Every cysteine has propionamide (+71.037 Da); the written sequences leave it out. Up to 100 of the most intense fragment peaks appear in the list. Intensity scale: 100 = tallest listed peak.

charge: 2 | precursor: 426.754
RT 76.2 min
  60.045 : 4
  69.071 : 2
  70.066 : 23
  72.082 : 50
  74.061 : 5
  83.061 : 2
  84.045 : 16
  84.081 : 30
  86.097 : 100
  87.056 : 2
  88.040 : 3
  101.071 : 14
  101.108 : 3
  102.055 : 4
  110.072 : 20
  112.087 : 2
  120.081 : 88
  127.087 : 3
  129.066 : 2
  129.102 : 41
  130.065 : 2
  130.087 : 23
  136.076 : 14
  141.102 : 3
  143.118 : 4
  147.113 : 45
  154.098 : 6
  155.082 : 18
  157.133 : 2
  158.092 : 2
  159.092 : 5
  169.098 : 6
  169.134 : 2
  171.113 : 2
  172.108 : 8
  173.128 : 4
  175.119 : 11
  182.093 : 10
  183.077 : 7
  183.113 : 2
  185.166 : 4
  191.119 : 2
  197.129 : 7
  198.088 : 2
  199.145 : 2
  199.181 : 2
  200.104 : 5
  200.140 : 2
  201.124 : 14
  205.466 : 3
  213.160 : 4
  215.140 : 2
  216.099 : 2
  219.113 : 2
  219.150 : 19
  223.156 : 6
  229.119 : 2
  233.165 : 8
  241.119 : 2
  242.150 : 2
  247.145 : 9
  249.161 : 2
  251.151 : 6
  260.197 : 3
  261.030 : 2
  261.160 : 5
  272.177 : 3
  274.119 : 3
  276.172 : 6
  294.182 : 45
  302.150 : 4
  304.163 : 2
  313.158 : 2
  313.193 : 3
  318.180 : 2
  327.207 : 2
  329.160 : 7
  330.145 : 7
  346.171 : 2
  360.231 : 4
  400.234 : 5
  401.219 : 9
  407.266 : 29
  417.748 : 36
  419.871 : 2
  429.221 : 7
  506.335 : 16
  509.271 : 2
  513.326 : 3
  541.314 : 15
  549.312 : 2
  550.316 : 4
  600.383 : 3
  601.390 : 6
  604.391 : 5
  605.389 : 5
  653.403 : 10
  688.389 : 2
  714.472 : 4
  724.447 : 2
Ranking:
  QAFVIFK | confident
Bonds covered: 6 of 6
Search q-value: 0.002
Termini: one end was not made by the enzyme
Order not fixed by the main ion series: none
Fragment annotation:
mz,ion
72.08,Imm-V
84.05,Imm-Q-NH3
84.08,Imm-K-NH3
86.10,Imm-L/I
101.07,a1+
101.11,Imm-K
120.08,Imm-F
129.10,y1-H2O+
130.09,y1-NH3+
147.11,y1+
172.11,a2+
182.09,b2-H2O+
183.08,b2-NH3+
185.17,internal VI-CO
191.12,internal AF-CO
200.10,b2+
213.16,internal VI
219.11,internal AF
219.15,internal FV-CO
233.17,internal IF-CO
247.15,internal FV
261.16,internal IF
276.17,y2-H2O+
294.18,y2+
318.18,internal AFV
327.21,y5++
329.16,b3-H2O+
330.15,b3-NH3+
360.23,internal FVI
407.27,y3+
417.75,precursor-H2O++
506.34,y4+
541.31,b5-H2O+
653.40,y5+
688.39,b6-H2O+
724.45,y6+

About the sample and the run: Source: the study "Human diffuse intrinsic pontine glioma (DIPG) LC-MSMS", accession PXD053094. organism=Homo sapiens. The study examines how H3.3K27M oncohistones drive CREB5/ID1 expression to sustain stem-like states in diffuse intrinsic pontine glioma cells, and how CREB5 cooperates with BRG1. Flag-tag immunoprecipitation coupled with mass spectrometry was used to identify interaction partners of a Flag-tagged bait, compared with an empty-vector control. Sample conditions: material: anti-Flag immunoprecipitate from whole-cell lysate; extract: Flag affinity pull-down, SDS-PAGE gel bands. Digestion was done with trypsin. Recorded with HCD fragmentation (instrument: Q Exactive HF).